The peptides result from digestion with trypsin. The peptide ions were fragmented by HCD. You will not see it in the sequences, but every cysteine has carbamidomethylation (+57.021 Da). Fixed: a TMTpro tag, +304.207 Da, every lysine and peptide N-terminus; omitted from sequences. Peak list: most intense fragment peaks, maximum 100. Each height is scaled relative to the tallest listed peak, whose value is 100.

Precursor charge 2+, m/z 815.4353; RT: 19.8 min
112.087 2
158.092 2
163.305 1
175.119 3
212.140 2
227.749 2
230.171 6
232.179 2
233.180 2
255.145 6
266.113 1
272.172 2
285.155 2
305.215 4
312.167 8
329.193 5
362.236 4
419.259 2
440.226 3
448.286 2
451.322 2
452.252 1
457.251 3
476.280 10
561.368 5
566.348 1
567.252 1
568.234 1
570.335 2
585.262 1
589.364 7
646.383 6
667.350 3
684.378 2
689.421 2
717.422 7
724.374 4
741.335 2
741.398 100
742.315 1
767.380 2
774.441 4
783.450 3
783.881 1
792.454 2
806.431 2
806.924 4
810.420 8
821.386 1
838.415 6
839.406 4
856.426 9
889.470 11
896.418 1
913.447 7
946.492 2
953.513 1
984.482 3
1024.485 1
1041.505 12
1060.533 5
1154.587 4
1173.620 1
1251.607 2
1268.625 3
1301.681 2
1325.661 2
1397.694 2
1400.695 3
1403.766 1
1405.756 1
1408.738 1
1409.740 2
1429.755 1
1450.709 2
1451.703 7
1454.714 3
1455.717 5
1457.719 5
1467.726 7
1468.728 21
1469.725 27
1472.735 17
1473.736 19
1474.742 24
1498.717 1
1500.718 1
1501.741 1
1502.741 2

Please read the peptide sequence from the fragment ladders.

Since the precursor at m/z 815.4353 has charge 2+, its neutral mass is 1628.856 Da.

y fragments, read from the C-terminus, starting with one water and one proton (19.018):
y1 175.119: +156.101 = R
y2 272.172: +97.053 = P
y3 329.193: +57.021 = G
y4 457.251: +128.058 = Q
y5 570.335: +113.084 = L/I
y6 684.378: +114.043 = N
y7 741.398: +57.020 = G
y8 856.426: +115.028 = a mass that would fit D
y9 913.447: +57.021 = G
y10 984.482: +71.035 = A
y11 1041.505: +57.023 = G
y12 1154.587: +113.082 = L/I
y13 1268.625: +114.038 = N
Final y -> MH+: 361.24 = G with the terminal +304.21

b series from the N-terminal end, starting value H+ (1.007):
b1 362.236: +361.229 = G with the terminal +304.21
b2 476.280: +114.044 = N
b3 589.364: +113.084 = L/I
b4 646.383: +57.019 = G
b5 717.422: +71.039 = A
b6 774.441: +57.019 = G
b7 889.470: +115.029 = a mass that would fit D
b8 946.492: +57.022 = G
b9 1060.533: +114.041 = N
b10 1173.620: +113.087 = L/I
b11 1301.681: +128.061 = Q
Final b -> MH+ less water: 310.17 = an unassigned stretch

Reading, N- to C-terminus: GNLGAG{115.029}GNLQGPR (unresolved stretches are given as masses). I and L are not distinguished.

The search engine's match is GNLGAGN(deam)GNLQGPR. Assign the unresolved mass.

115.029: N(deam), 115.027 by calculation
Peptide mass: 1628.856 Da (calculated).

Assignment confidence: almost certain
Explained peaks:
741.398: y7
1041.505: y11
889.470: b7
476.280: b2
856.426: y8
312.167: y3-NH3
717.422: b5
913.447: y9
589.364: b3
255.145: y2-NH3
646.383: b4
1060.533: b9
329.193: y3
561.368: a3
1154.587: y12
305.215: tag ion
774.441: b6
806.924: precursor-NH3++
362.236: b1
724.374: y7-NH3
839.406: y8-NH3
175.119: y1
984.482: y10
1268.625: y13
440.226: y4-NH3
457.251: y4
667.350: y6-NH3
272.172: y2
689.421: a5
448.286: a2
1301.681: b11
1251.607: y13-NH3
570.335: y5
158.092: y1-NH3
112.087: imm(R-NH3)
806.431: precursor-H2O++
946.492: b8
684.378: y6
285.155: int(NLG)
1173.620: b10
1024.485: y11-NH3
896.418: y9-NH3